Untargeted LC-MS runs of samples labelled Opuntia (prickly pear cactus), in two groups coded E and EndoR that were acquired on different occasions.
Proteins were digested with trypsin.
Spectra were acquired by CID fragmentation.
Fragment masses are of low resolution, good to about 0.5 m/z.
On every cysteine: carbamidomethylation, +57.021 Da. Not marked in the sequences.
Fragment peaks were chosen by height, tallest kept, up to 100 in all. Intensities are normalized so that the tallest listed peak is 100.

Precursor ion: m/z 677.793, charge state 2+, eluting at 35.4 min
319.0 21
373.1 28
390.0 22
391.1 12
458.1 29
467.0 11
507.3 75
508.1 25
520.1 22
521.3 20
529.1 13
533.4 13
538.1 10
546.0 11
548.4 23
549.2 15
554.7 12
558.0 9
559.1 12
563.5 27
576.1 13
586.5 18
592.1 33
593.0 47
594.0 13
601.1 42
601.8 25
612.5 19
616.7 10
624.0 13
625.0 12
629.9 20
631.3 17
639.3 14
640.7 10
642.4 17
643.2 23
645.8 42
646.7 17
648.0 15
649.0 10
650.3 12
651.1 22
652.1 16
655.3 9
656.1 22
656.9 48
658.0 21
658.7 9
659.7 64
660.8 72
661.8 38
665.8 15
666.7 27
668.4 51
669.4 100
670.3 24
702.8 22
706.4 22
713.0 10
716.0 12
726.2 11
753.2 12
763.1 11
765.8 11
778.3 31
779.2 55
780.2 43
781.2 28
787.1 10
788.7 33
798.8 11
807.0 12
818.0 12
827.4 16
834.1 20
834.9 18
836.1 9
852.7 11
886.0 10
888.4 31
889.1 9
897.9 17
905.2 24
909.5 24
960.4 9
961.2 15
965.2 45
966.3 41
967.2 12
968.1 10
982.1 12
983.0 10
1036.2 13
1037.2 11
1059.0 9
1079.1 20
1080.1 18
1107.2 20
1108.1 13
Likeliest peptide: CSAAGEVCFPEK
Conf.: 90%
Molecular formula: C56H87N15O20S2
Calculated mass: 1353.5693 Da
Intensity explained: 13%
Bond coverage: 5 of 11
Precursor neutral mass: 1353.571 Da
Identified fragments: 319.0 -> b3; 373.1 -> y3; 390.0 -> b4; 520.1 -> y4; 558.0 -> b6-H2O; 576.1 -> b6; 668.4 -> parent-H2O++; 779.2 -> y6; 965.2 -> y8; 1036.2 -> y9